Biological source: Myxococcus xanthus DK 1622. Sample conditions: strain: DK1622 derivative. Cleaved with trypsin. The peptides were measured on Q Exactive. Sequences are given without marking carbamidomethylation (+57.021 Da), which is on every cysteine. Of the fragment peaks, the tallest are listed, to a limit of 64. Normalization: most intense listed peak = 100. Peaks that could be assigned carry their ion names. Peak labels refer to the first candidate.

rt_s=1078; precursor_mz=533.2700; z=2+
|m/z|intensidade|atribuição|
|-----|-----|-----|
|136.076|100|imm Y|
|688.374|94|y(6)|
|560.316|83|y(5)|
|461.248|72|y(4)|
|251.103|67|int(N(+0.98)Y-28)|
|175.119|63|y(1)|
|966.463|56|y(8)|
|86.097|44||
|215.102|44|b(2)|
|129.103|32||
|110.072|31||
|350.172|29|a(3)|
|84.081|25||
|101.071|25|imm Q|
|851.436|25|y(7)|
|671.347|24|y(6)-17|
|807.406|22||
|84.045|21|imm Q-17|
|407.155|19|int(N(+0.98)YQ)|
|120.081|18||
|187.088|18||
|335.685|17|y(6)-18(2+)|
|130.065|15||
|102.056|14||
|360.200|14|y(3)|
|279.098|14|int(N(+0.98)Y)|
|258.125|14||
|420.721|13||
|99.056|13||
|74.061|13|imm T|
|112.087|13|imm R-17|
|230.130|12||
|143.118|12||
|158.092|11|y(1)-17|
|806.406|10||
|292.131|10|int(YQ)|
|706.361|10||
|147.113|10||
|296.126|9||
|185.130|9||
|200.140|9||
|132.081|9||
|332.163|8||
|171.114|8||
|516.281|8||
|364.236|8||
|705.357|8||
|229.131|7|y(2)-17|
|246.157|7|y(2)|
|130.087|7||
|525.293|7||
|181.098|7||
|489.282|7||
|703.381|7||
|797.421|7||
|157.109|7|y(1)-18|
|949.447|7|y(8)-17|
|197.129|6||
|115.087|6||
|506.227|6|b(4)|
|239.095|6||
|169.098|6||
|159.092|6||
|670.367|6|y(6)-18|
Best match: VN(+0.98)YQVTNAR (0.99)
Formula: C45H72N14O16
Calculated monoisotopic mass: 1064.5251 Da
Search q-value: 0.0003
Organism: Myxococcus xanthus
Precursor neutral mass: 1064.525 Da
Order taken from the database: none